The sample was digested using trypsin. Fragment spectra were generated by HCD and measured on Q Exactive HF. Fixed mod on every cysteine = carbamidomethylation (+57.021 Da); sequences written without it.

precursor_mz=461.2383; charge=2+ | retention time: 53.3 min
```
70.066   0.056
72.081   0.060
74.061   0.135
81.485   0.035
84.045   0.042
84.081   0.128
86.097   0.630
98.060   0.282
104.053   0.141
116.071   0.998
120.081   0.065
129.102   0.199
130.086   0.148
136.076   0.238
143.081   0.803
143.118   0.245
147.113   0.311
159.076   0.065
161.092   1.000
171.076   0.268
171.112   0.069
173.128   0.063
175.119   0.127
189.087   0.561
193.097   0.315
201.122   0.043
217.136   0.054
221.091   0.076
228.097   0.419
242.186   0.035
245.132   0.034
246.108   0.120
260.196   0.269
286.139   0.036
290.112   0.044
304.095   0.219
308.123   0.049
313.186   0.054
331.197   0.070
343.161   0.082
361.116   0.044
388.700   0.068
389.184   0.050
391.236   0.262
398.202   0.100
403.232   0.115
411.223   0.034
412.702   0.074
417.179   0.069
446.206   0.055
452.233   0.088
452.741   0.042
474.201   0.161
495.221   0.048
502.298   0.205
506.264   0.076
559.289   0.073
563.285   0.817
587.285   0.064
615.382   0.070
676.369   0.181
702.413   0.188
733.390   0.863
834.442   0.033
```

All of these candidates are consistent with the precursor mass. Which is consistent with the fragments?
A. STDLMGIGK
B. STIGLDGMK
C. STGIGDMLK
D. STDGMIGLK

C (STGIGDMLK). The b and y ions that match come to 4 for A, 5 for B, 10 for C and 5 for D.

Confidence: very strong
Identified fragments:
74.061  imm T
84.081  imm K-NH3
86.097  imm L/I
104.053  imm M
129.102  y1-H2O
130.086  y1-NH3
143.118  int. GI-CO
147.113  y1
159.076  int. TG
161.092  a2
171.076  b2-H2O
171.112  int. GI
189.087  b2
217.136  int. ML-CO
228.097  b3-H2O
242.186  y2-H2O
245.132  int. ML
246.108  b3
260.196  y2
286.139  int. IGD
304.095  int. GDM
343.161  int. GIGD
391.236  y3
398.202  b5-H2O
417.179  int. IGDM
452.233  p-H2O^2+
506.264  y4
563.285  y5
676.369  y6
733.390  y7
834.442  y8
Likely also present: GYSLVIDR (2+, m/z 461.75): y1 175.119, b2 221.091, b3 308.123, y3 403.232, y4 502.298, y5 615.382, y6 702.413